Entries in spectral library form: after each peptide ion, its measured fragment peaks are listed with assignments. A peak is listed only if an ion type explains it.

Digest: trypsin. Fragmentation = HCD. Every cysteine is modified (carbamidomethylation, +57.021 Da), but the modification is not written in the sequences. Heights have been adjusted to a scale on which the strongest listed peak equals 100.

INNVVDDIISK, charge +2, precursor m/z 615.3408
129.103,7 <y1-H2O>
130.086,7 <y1-NH3>
147.113,14 <y1>
183.113,23 <internal-IS-H2O>
186.124,20 <internal-NV-CO>
199.181,3 <internal-II-CO>
200.139,12 <a2>
201.099,3 <internal-NN-CO>
201.124,5 <internal-IS>
210.122,2 <b2-H2O>
211.107,22 <b2-NH3>
214.118,13 <internal-NV>
216.135,6 <y2-H2O>
227.175,2 <internal-II>
228.134,74 <b2>
229.093,32 <internal-NN>
229.118,3 <internal-DI>
234.145,43 <y2>
313.188,5 <internal-NVV>
314.180,4 <a3>
324.167,4 <b3-H2O>
325.150,11 <b3-NH3>
328.161,14 <internal-NNV>
330.129,24 <internal-VDD>
342.176,47 <b3>
344.146,16 <internal-DDI>
347.228,29 <y3>
413.251,8 <a4>
424.218,3 <b4-NH3>
427.231,3 <internal-NNVV>
429.195,4 <internal-VVDD>
441.246,8 <b4>
443.215,21 <internal-VDDI>
457.229,10 <internal-DDII>
460.315,20 <y4>
575.340,15 <y5>
690.368,41 <y6>
753.346,5 <b7-NH3>
771.420,4 <y7-H2O>
789.434,100 <y7>
888.500,25 <y8>
985.527,7 <y9-NH3>
1002.548,30 <y9>
1099.570,8 <y10-NH3>
1116.593,14 <y10>
Confidence in the match: 99%

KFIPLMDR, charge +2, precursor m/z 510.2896
120.081,45 <imm(F)>
129.114,5 <imm(R)>
175.118,37 <y1>
258.160,7 <b2-H2O>
259.143,7 <b2-NH3>
276.171,10 <b2>
316.163,5 <y5²⁺>
371.246,16 <b3-H2O>
372.227,5 <b3-NH3>
389.253,15 <b3>
457.214,4 <internal-PLMD>
501.288,7 <parent-H2O²⁺>
614.300,6 <y5-NH3>
631.323,100 <y5>
744.408,31 <y6>
891.480,46 <y7>
Confidence in the match: 98%